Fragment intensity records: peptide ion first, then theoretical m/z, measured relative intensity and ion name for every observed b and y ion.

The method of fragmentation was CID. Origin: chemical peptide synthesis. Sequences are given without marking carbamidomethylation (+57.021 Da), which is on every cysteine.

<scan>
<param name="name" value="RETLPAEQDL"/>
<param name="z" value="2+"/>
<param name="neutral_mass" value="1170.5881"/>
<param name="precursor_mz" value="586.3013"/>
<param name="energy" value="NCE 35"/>
<masses>247.129 286.151 299.171 375.187 387.199 399.211 463.241 500.283 504.230 520.754 575.267 597.336 668.373 672.320 785.404 797.415 886.452 925.474 1015.494 1040.501</masses>
<heights>0.097 0.013 0.014 0.075 0.036 0.036 0.045 1.000 0.047 0.340 0.018 0.021 0.130 0.811 0.029 0.189 0.015 0.203 0.001 0.036</heights>
<assignment>"y2" "b2" "b5^2" "y3" "b3" "b7^2" "b8^2" "b4" "y4" "b9^2" "y5" "b5" "b6" "y6" "y7" "b7" "y8" "b8" "y9" "b9"</assignment>
</scan>

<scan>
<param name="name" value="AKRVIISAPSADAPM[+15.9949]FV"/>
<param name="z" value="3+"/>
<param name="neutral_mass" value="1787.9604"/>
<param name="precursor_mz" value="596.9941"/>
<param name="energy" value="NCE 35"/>
<masses>178.624 200.139 228.158 265.155 284.700 341.242 384.758 412.190 420.277 455.309 468.803 509.243 512.319 547.838 568.393 580.280 605.351 640.870 681.477 689.396 695.307 762.914 766.344 768.509 795.421 836.448 839.546 853.376 859.469 936.599 950.429 1021.466 1023.631 1094.668 1108.498 1209.695 1221.582 1280.732</masses>
<heights>0.001 0.001 0.009 0.069 0.001 0.005 0.003 0.004 0.024 0.005 0.004 0.266 0.032 0.015 0.005 0.011 0.010 0.154 0.005 0.014 0.003 1.000 0.013 0.007 0.003 0.444 0.014 0.002 0.001 0.001 0.009 0.001 0.008 0.001 0.001 0.002 0.001 0.001</heights>
<assignment>"b3^2" "b2" "b4^2" "y2" "b5^2" "b6^2" "b7^2" "y3" "b8^2" "b4" "b9^2" "y4" "b10^2" "b11^2" "b5" "y5" "b12^2" "b13^2" "b6" "b14^2" "y6" "b15^2" "y7" "b7" "y15^2" "b16^2" "b8" "y8" "y16^2" "b9" "y9" "y10" "b10" "b11" "y11" "b12" "y12" "b13"</assignment>
</scan>

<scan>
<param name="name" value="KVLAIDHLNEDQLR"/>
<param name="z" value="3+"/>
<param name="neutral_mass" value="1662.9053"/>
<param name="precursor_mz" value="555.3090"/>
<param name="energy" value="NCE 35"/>
<masses>171.131 175.119 228.171 263.192 266.148 288.203 341.255 387.691 389.235 412.292 416.262 444.233 445.777 502.798 512.762 525.376 531.289 567.319 570.276 624.833 626.818 640.403 660.331 662.336 688.862 718.878 745.404 768.412 774.374 777.462 887.458 890.546 1004.589 1024.517 1133.631 1139.544 1248.658 1252.628 1323.665</masses>
<heights>0.001 0.011 0.024 0.001 0.002 0.010 0.011 0.003 0.051 0.012 0.077 0.028 0.065 0.047 0.077 0.034 0.058 0.007 0.069 0.066 0.047 0.040 0.063 0.229 0.008 1.000 0.017 0.855 0.208 0.079 0.062 0.005 0.001 0.015 0.001 0.011 0.001 0.003 0.001</heights>
<assignment>"b3^2" "y1" "b2" "b5^2" "y4^2" "y2" "b3" "y6^2" "b7^2" "b4" "y3" "y7^2" "b8^2" "b9^2" "y8^2" "b5" "y4" "b10^2" "y9^2" "b11^2" "y10^2" "b6" "y5" "y11^2" "b12^2" "y12^2" "b13^2" "y13^2" "y6" "b7" "y7" "b8" "b9" "y8" "b10" "y9" "b11" "y10" "y11"</assignment>
</scan>

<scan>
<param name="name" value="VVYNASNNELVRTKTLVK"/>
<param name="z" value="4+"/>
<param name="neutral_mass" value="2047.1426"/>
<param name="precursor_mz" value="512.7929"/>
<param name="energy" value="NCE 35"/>
<masses>147.113 199.144 230.490 230.660 246.181 294.708 345.231 353.241 359.265 362.207 396.255 423.282 434.270 460.313 472.816 476.250 501.295 524.974 529.358 530.286 547.287 562.988 588.408 593.880 634.320 650.901 680.354 689.456 707.922 748.362 751.438 786.957 794.926 843.979 862.405 901.992 925.510 944.625 951.526 991.448 1057.709 1104.532</masses>
<heights>0.004 0.339 0.001 0.001 0.003 0.004 0.001 0.005 0.002 0.025 0.005 0.013 0.009 0.013 0.051 0.031 0.183 0.115 0.092 0.030 0.042 0.355 0.010 0.040 0.033 1.000 0.004 0.004 0.091 0.006 0.155 0.516 0.005 0.145 0.005 0.005 0.011 0.001 0.001 0.003 0.004 0.001</heights>
<assignment>"y1" "b2" "y6^3" "y4^2" "y2" "y5^2" "y6^2" "y9^3" "y3" "b3" "y10^3" "y7^2" "y11^3" "y4" "y8^2" "b4" "y13^3" "y14^3" "y9^2" "b14^3" "b5" "y15^3" "y5" "y10^2" "b6" "y11^2" "b12^2" "y6" "y12^2" "b7" "y13^2" "y14^2" "b14^2" "y15^2" "b8" "b16^2" "y16^2" "y8" "b17^2" "b9" "y9" "b10"</assignment>
</scan>

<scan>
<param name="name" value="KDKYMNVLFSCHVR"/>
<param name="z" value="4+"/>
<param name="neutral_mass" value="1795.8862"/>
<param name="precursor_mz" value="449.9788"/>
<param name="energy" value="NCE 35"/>
<masses>137.754 175.119 179.101 191.097 206.127 220.108 244.129 268.147 269.131 274.187 286.142 306.825 329.658 331.513 333.668 339.848 372.224 380.535 403.192 409.546 411.246 421.543 440.223 459.734 462.890 496.765 508.576 509.269 518.595 535.287 541.599 556.938 566.290 570.299 571.277 613.816 631.810 658.309 666.328 713.342 762.360 777.389 780.371 805.377 879.439 918.461 992.523 1017.530 1131.573 1226.624</masses>
<heights>0.001 0.125 0.003 0.004 0.059 0.003 0.020 0.016 0.012 0.174 0.102 0.044 0.198 0.025 0.026 0.024 0.036 0.025 0.771 0.175 0.327 0.102 0.096 0.449 0.042 0.036 0.056 0.314 0.143 0.031 0.071 1.000 0.207 0.094 0.160 0.053 0.078 0.323 0.028 0.131 0.016 0.002 0.013 0.142 0.009 0.038 0.004 0.002 0.001 0.001</heights>
<assignment>"y3^3" "y1" "b4^3" "y4^3" "y3^2" "y5^3" "b2" "b4^2" "y6^3" "y2" "y4^2" "y7^3" "y5^2" "b8^3" "b5^2" "y8^3" "b3" "b9^3" "y6^2" "b10^3" "y3" "y10^3" "b7^2" "y7^2" "b11^3" "b8^2" "b12^3" "y8^2" "y12^3" "b4" "b13^3" "y13^3" "y9^2" "b9^2" "y4" "b10^2" "y10^2" "y5" "b5" "y11^2" "b12^2" "y12^2" "b6" "y6" "b7" "y7" "b8" "y8" "y9" "b10"</assignment>
</scan>

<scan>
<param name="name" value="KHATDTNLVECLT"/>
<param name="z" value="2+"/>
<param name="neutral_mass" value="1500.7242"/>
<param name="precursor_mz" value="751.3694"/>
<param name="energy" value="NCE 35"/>
<masses>233.150 266.161 337.198 393.180 438.246 441.227 490.762 522.223 553.273 555.283 621.291 635.298 654.321 687.322 691.840 734.375 768.363 848.418 881.448 949.466 980.516 1064.493 1109.559 1165.541 1236.578 1269.589 1373.637 1382.673</masses>
<heights>0.008 0.015 0.010 0.045 0.013 0.010 0.057 0.043 0.042 0.047 0.070 0.337 0.062 0.009 1.000 0.052 0.041 0.046 0.134 0.030 0.336 0.005 0.186 0.013 0.018 0.041 0.023 0.004</heights>
<assignment>"y2" "b2" "b3" "y3" "b4" "b8^2" "b9^2" "y4" "b5" "b10^2" "y5" "b11^2" "b6" "y12^2" "b12^2" "y6" "b7" "y7" "b8" "y8" "b9" "y9" "b10" "y10" "y11" "b11" "y12" "b12"</assignment>
</scan>

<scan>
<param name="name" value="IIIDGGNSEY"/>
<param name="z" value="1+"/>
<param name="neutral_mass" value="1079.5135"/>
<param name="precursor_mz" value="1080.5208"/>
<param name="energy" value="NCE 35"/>
<masses>311.124 340.259 398.156 455.286 512.199 512.308 569.220 569.329 626.242 683.372 741.269 770.404 854.353 899.447 967.437</masses>
<heights>0.001 0.008 0.008 0.054 0.043 0.043 0.080 0.080 0.189 0.242 0.398 0.282 0.742 1.000 0.018</heights>
<assignment>"y2" "b3" "y3" "b4" "y4" "b5" "y5" "b6" "y6" "b7" "y7" "b8" "y8" "b9" "y9"</assignment>
</scan>

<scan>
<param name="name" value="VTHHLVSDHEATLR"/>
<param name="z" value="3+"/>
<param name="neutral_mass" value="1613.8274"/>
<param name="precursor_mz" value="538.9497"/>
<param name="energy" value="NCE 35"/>
<masses>175.119 195.129 201.123 230.648 238.124 288.203 295.169 338.182 344.200 363.698 387.716 389.251 421.212 445.230 460.288 464.728 475.241 513.759 514.262 570.804 578.281 588.325 589.330 613.799 639.333 664.323 687.394 707.863 720.865 726.389 758.387 774.426 841.416 889.453 928.448 1026.512 1027.517 1140.601 1277.660</masses>
<heights>0.025 0.008 0.026 0.003 0.001 0.030 0.008 0.072 0.011 0.300 0.011 0.060 0.058 0.032 0.328 0.183 0.055 0.263 0.263 0.239 0.193 0.065 0.292 0.038 1.000 0.016 0.077 0.303 0.011 0.069 0.071 0.016 0.019 0.115 0.074 0.003 0.071 0.030 0.001</heights>
<assignment>"y1" "y3^2" "b2" "y4^2" "b4^2" "y2" "y5^2" "b3" "b6^2" "y6^2" "b7^2" "y3" "y7^2" "b8^2" "y4" "y8^2" "b4" "b9^2" "y9^2" "y10^2" "b10^2" "b5" "y5" "b11^2" "y11^2" "b12^2" "b6" "y12^2" "b13^2" "y6" "y13^2" "b7" "y7" "b8" "y8" "b9" "y9" "y10" "y11"</assignment>
</scan>

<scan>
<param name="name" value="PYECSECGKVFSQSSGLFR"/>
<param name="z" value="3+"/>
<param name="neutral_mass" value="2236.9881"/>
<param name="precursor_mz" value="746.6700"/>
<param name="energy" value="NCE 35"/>
<masses>218.139 261.123 290.166 322.187 390.166 435.271 441.227 492.293 514.762 550.197 556.213 564.296 579.325 605.747 628.343 637.229 656.854 666.357 679.281 722.797 766.271 786.827 794.416 830.343 844.907 873.859 881.448 902.369 924.922 926.302 958.911 983.323 1028.516 1111.418 1127.584 1210.487 1255.679 1312.701 1357.555 1444.587 1472.731 1572.646 1659.678</masses>
<heights>0.004 0.169 0.015 0.078 0.279 0.059 0.050 0.153 0.054 0.201 0.055 0.050 0.403 0.474 0.088 0.072 0.265 0.561 0.315 0.159 0.145 0.072 0.353 0.105 0.226 0.057 0.651 0.056 1.000 0.334 0.103 0.099 0.813 0.259 0.207 0.104 0.007 0.034 0.035 0.019 0.005 0.004 0.003</heights>
<assignment>"y3^2" "b2" "y5^2" "y2" "b3" "y3" "y8^2" "y4" "y9^2" "b4" "b9^2" "y10^2" "y5" "b10^2" "y11^2" "b5" "y12^2" "y6" "b11^2" "b12^2" "b6" "b13^2" "y7" "b14^2" "y15^2" "b15^2" "y8" "b16^2" "y16^2" "b7" "b17^2" "b8" "y9" "b9" "y10" "b10" "y11" "y12" "b11" "b12" "y13" "b13" "b14"</assignment>
</scan>